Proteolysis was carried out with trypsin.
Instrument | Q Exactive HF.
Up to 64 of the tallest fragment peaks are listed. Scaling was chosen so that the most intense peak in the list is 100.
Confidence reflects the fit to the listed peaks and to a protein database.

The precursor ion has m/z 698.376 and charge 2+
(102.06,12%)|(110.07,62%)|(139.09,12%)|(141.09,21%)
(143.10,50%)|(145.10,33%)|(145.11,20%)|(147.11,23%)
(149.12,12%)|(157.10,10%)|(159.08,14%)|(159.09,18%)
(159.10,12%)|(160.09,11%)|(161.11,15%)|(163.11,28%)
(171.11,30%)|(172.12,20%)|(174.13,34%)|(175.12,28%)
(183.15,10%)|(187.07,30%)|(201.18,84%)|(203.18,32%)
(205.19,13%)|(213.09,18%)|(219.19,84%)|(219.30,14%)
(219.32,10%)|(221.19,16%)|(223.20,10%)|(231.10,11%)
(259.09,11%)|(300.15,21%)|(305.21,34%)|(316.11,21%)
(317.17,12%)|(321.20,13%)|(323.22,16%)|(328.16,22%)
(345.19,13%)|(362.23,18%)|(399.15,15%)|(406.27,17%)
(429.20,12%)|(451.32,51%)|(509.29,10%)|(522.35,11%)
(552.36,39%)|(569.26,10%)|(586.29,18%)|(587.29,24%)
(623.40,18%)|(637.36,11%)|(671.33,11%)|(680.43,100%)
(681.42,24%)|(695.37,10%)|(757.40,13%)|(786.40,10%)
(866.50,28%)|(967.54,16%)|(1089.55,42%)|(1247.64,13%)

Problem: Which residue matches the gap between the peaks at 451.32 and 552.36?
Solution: The gap comes to 101.04. The residue that fits is threonine (T), residue mass 101.05.

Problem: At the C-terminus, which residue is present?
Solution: Lysine, written K.

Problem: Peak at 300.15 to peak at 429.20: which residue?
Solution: Here the gap is 129.05, a match for glutamate (E) with its residue mass of 129.04.

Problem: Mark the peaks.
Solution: 102.06 immonium E, 159.09 immonium W, 171.11 b2, 300.15 b3, 316.11 internal-GEE, 429.20 b4, 451.32 y1, 552.36 y2, 623.40 y3, 680.43 y4, 866.50 y5, 967.54 y6

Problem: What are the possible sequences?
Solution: IGEETWGATK(itraq8)
Estimated confidence: 99%
Other contenders: -

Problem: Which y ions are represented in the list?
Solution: y1, y2, y3, y4, y5 and y6.

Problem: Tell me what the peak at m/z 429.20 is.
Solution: The identity of the m/z 429.20 peak is b4: the first 4 residues (IGEE), charge 1+.